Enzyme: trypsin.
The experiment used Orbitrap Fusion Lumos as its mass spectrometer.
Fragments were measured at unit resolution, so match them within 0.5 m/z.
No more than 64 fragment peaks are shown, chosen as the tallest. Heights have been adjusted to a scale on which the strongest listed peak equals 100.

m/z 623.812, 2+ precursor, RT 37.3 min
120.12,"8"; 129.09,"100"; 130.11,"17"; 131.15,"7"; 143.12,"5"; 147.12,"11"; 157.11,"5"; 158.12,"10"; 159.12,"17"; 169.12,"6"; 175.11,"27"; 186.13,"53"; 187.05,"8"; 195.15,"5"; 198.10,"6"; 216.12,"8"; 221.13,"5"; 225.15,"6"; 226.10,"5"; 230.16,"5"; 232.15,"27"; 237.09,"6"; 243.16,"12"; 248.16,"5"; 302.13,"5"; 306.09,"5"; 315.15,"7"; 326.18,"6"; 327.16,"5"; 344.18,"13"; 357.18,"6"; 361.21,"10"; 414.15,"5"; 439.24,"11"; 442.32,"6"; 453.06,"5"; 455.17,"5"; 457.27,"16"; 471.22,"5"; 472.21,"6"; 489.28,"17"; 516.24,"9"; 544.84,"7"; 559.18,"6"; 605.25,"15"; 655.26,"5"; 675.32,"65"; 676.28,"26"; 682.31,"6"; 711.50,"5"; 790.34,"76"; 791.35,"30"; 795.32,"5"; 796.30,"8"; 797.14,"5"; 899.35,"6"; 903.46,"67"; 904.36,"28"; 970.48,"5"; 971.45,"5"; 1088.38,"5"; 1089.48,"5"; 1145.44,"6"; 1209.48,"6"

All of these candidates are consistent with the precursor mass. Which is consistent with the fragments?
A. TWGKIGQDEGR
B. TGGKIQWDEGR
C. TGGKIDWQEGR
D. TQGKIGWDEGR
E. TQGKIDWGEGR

C: TGGKIDWQEGR. How many b and y ions does each candidate match? 4 for A, 13 for B, 15 for C, 5 for D and 5 for E.

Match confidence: 0.99
Ions assigned:
y1-18 157.11
y1-17 158.12
y1 175.11
b3-18 198.10
b3 216.12
y2 232.15
b4-18 326.18
b4 344.18
y3 361.21
b5-18 439.24
b5 457.27
y4-18 471.22
y4-17 472.21
y4 489.28
y8^2 516.24
y9^2 544.84
y5 675.32
y5 13C 676.28
y6 790.34
y6 13C 791.35
y7 903.46
y7 13C 904.36